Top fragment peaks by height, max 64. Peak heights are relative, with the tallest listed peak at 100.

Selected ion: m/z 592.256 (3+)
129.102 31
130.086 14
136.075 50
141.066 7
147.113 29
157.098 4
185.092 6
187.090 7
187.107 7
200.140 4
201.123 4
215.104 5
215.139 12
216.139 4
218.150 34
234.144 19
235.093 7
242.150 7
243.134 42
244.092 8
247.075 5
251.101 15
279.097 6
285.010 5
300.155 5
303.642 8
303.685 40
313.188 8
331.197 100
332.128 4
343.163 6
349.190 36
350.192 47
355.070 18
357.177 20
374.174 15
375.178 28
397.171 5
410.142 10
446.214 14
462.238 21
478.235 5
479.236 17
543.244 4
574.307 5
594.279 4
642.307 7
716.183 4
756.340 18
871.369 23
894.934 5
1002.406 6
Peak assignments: y3 331.197; imm Y 136.075; y1-18 129.102; y1 147.113; y7 871.369; y4 462.238; int(DLQ) 357.177; y2 234.144; y6 756.340; y1-17 130.086; y3-18 313.188; b6 642.307; y8 1002.406; int(QDV) 343.163; b3 300.155; y3-18^2 157.098; b5 543.244
Peptide matches:
* ADLQDVMMDYMMPSK, 99%
Chemical formula: C74H119N17O25S4
Bond coverage: 10 of 14
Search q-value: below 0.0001
Protein match: D-alanine--D-alanyl carrier protein ligase (dltA, Q53526)
Organism: Streptococcus mutans
Residues the ladder does not order: A1-L3, Q4-D5, Y10-M11

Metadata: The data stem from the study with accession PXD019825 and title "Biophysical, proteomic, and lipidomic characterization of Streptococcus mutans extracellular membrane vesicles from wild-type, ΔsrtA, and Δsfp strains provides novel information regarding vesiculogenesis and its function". The sample was prepared from Streptococcus mutans serotype C. Sample conditions: material: cytoplasmic membrane; medium: Terleckyj defined medium; genotype: wild type. Peptides were produced with trypsin as the protease. Instrument: Q Exactive HF.